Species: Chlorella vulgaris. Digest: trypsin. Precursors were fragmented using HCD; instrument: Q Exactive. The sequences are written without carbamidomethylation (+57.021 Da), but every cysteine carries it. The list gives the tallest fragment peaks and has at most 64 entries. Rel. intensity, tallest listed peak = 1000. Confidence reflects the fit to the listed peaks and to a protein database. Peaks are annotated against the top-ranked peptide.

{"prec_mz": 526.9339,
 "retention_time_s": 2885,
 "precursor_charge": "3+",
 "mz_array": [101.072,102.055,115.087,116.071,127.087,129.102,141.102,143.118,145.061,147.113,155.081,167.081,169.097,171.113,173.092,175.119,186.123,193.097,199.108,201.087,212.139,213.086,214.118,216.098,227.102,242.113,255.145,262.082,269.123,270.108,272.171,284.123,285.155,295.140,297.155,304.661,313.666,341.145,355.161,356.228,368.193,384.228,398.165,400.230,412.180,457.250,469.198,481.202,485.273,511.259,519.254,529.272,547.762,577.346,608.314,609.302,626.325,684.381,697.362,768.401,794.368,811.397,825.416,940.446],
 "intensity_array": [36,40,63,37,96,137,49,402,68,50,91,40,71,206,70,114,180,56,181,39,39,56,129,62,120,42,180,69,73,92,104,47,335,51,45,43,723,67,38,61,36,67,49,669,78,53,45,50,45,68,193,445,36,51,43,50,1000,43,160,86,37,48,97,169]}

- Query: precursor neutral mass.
  Taking the proton mass 1.00728 off the m/z and then multiplying by 3 gives 1577.780 Da.

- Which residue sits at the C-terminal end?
  It is arginine (R).

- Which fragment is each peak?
  175.119 is y1, 272.171 is y2, 400.230 is y4, 529.272 is y5, 626.325 is y6, 313.666 is y6^2, 697.362 is y7, 768.401 is y8, 825.416 is y9, 940.446 is y10, 519.254 is y11^2, 547.762 is y12^2, 171.113 is b2, 285.155 is b3, 384.228 is b4, 485.273 is b5, 811.397 is b9, 255.145 is y2-17, 511.259 is y5-18, 608.314 is y6-18, 609.302 is y6-17, 304.661 is y6-18^2, 794.368 is b9-17, 143.118 is a2, 356.228 is a4, 127.087 is GP-28 internal, 141.102 is AP-28 internal, 155.081 is GP internal, 169.097 is AP internal, 186.123 is VN-28 internal, 199.108 is PE-28 internal, 213.086 is PN[+0.9840] internal, 214.118 is VN internal, 227.102 is PE internal, 270.108 is GPN[+0.9840] internal, 284.123 is PEG internal, 297.155 is GAAP internal, 341.145 is PN[+0.9840]GA internal, 355.161 is APEG internal, 412.180 is PN[+0.9840]GAA internal, 102.055 is imm(E)

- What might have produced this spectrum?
  AVNVTGPN[+0.9840]GAAPEGAPR [very strong]

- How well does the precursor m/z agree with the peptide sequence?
  The theoretical m/z is 526.9339, which gives an error of +0.1 ppm.

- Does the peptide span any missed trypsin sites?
  Count: 0.

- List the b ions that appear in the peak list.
  b2, b3, b4, b5 and b9.

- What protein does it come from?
  CSD domain-containing protein (D9Q98_000111, A0A9D4TXJ4), residues 65 to 81.